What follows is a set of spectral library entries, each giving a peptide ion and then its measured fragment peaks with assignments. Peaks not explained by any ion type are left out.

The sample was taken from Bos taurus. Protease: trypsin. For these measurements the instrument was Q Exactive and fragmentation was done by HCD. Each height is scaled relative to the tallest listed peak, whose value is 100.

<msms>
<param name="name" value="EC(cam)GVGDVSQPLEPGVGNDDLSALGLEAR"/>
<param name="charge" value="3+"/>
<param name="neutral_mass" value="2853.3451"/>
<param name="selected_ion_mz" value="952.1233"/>
<peak_list>
<pt peak_mz="792.404" y="100" annotation="y16++"/>
<pt peak_mz="1330.670" y="28" annotation="y13+"/>
<pt peak_mz="545.306" y="25" annotation="y5+"/>
<pt peak_mz="816.452" y="22" annotation="y8+"/>
<pt peak_mz="1583.803" y="21" annotation="y16+"/>
<pt peak_mz="932.371" y="20" annotation="b9+"/>
<pt peak_mz="340.188" y="18" annotation="internal PLE"/>
<pt peak_mz="961.995" y="14" annotation="y19++"/>
<pt peak_mz="914.364" y="11" annotation="b9-H2O+"/>
<pt peak_mz="929.536" y="11" annotation="y9+"/>
<pt peak_mz="1044.572" y="10" annotation="y10+"/>
<pt peak_mz="246.155" y="10" annotation="y2+"/>
<pt peak_mz="600.203" y="10" annotation="b6-H2O+"/>
<pt peak_mz="658.383" y="10" annotation="y6+"/>
<pt peak_mz="428.157" y="9" annotation="b4-H2O+"/>
<pt peak_mz="375.198" y="8" annotation="y3+"/>
<pt peak_mz="1271.562" y="8" annotation="b12+"/>
<pt peak_mz="183.149" y="8" annotation="internal PL-CO"/>
<pt peak_mz="729.418" y="7" annotation="y7+"/>
<pt peak_mz="717.288" y="7" annotation="b7+"/>
<pt peak_mz="699.280" y="6" annotation="b7-H2O+"/>
<pt peak_mz="1273.620" y="6" annotation="y12+"/>
<pt peak_mz="155.082" y="6" annotation="internal PG"/>
<pt peak_mz="488.280" y="6" annotation="y4+"/>
<pt peak_mz="1142.504" y="5" annotation="b11+"/>
<pt peak_mz="211.146" y="5" annotation="internal PL"/>
<pt peak_mz="254.150" y="5" annotation="internal PGV"/>
<pt peak_mz="173.128" y="5" annotation="internal LS-CO"/>
<pt peak_mz="201.122" y="4" annotation="internal LS"/>
<pt peak_mz="227.102" y="4" annotation="internal EP"/>
<pt peak_mz="446.167" y="4" annotation="b4+"/>
<pt peak_mz="786.323" y="4" annotation="b8-H2O+"/>
</peak_list>
</msms>
Match probability: 99%